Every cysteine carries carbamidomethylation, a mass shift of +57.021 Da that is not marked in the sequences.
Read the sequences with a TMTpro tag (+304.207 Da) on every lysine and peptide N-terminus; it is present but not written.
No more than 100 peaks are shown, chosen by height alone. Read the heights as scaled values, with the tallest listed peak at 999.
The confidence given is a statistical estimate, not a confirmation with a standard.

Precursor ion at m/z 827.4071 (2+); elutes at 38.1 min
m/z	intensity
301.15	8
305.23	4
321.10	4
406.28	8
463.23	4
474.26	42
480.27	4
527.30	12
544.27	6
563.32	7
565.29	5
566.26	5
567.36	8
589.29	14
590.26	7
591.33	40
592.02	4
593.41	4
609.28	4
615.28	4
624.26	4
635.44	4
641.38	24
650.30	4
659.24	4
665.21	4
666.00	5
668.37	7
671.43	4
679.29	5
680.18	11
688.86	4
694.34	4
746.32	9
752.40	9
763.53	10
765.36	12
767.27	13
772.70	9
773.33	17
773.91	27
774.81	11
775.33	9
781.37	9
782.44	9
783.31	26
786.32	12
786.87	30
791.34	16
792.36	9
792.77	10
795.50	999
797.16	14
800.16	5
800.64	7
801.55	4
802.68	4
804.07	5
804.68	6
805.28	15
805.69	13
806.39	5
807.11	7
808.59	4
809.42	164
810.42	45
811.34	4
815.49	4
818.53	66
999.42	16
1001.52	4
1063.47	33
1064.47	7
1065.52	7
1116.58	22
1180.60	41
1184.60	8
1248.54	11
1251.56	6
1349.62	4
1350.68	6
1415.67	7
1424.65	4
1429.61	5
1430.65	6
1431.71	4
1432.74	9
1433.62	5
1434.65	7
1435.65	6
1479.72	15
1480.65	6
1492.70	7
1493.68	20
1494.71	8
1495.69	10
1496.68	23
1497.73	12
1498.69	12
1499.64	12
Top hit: TGQPM[Oxidation]TEDAVER, probability 90%
Molecular formula: C61[13C]7H113N17[15N]2O26S | Calculated monoisotopic mass: 1652.8000 Da | Cleavages seen: 2 of 11 | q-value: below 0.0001
Assignments: 474.26 = y(4); 1063.47 = y(9); 591.33 = b(3); 1180.60 = b(8); 1064.47 = y(9) M+1

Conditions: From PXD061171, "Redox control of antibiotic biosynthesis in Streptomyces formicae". organism=Streptomyces formicae. The sample: material: whole-cell biomass; medium: SFM agar; time: 5 days growth. The sample was digested using trypsin. Setup: Orbitrap Eclipse, CID. MS2 resolution: low (0.5 m/z tolerance).